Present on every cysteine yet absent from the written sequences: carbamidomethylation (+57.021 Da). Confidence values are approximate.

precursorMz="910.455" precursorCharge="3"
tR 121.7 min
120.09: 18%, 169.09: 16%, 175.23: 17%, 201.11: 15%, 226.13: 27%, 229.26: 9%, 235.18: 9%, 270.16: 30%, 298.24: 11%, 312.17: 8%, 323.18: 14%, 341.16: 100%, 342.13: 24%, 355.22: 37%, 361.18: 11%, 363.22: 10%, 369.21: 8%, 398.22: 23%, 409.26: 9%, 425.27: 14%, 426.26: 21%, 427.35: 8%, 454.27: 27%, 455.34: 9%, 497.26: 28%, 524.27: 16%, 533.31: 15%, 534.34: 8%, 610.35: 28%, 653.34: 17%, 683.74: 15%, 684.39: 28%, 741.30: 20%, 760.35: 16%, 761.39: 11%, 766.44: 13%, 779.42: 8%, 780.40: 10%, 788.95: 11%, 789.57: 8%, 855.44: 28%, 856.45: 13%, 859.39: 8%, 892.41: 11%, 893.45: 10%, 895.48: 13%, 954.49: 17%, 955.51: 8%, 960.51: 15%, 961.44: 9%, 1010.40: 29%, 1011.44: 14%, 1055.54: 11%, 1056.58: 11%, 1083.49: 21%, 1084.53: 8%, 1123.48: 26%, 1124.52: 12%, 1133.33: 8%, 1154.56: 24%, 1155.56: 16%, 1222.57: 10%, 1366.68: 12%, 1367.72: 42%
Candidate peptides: {"AEPAPPPAPVFFALDTFTVNLGDADR picked at isotope +1": 0.40}
Precursor neutral mass: 2728.343 Da (M+1 peak)
Peak annotations:
120.09: 18% (imm F), 169.09: 16% (n/a), 175.23: 17% (y1), 201.11: 15% (b2), 226.13: 27% (n/a), 229.26: 9% (n/a), 235.18: 9% (n/a), 270.16: 30% (a3), 298.24: 11% (b3), 312.17: 8% (n/a), 323.18: 14% (n/a), 341.16: 100% (a4), 342.13: 24% (n/a), 355.22: 37% (n/a), 361.18: 11% (y3), 363.22: 10% (n/a), 369.21: 8% (b4), 398.22: 23% (n/a), 409.26: 9% (n/a), 425.27: 14% (n/a), 426.26: 21% (n/a), 427.35: 8% (n/a), 454.27: 27% (n/a), 455.34: 9% (n/a), 497.26: 28% (n/a), 524.27: 16% (n/a), 533.31: 15% (y5), 534.34: 8% (n/a), 610.35: 28% (n/a), 653.34: 17% (n/a), 683.74: 15% (n/a), 684.39: 28% (n/a), 741.30: 20% (n/a), 760.35: 16% (y7), 761.39: 11% (n/a), 766.44: 13% (n/a), 779.42: 8% (n/a), 780.40: 10% (n/a), 788.95: 11% (n/a), 789.57: 8% (n/a), 855.44: 28% (n/a), 856.45: 13% (n/a), 859.39: 8% (y8), 892.41: 11% (n/a), 893.45: 10% (n/a), 895.48: 13% (n/a), 954.49: 17% (n/a), 955.51: 8% (n/a), 960.51: 15% (y9), 961.44: 9% (y9 M+1), 1010.40: 29% (n/a), 1011.44: 14% (n/a), 1055.54: 11% (n/a), 1056.58: 11% (n/a), 1083.49: 21% (y20^2), 1084.53: 8% (n/a), 1123.48: 26% (n/a), 1124.52: 12% (n/a), 1133.33: 8% (n/a), 1154.56: 24% (n/a), 1155.56: 16% (n/a), 1222.57: 10% (n/a), 1366.68: 12% (n/a), 1367.72: 42% (n/a)

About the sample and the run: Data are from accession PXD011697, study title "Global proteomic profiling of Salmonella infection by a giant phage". This sample is of Salmonella phage SPN3US origin. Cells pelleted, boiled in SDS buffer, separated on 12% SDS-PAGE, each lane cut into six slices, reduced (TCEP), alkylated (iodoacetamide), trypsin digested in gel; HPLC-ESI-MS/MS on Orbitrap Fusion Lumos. Sample conditions: material: cells; medium: M9CA medium with glucose. Peptides were generated by digestion with trypsin. The experiment used Orbitrap Fusion Lumos as its mass spectrometer. Low-resolution MS/MS; allow 0.5 m/z on fragment masses.